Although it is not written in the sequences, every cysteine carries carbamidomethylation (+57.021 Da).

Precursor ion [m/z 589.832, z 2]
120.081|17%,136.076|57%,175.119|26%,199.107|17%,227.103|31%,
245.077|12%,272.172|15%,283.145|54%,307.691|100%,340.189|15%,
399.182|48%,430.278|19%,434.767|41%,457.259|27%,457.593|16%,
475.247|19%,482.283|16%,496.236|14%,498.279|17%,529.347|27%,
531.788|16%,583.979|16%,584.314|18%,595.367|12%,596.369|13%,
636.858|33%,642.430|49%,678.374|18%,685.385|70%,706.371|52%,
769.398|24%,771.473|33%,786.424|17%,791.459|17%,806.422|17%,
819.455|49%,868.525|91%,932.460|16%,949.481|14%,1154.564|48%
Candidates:
1. YFPELVAAIR [high, 99%]
PTMs: none | Precursor neutral mass: 1177.649 Da
Fragment matches: 120.081: imm(F) | 136.076: imm(Y) | 175.119: y1 | 283.145: a2 | 340.189: int. PEL | 430.278: y4 | 434.767: y8++ | 529.347: y5 | 642.430: y6 | 771.473: y7 | 868.525: y8

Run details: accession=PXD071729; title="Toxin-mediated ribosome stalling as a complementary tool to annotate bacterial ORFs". The specimen is from Mycobacterium tuberculosis H37Rv. The proteins were cleaved with trypsin. Mass spectrometer: Orbitrap Eclipse.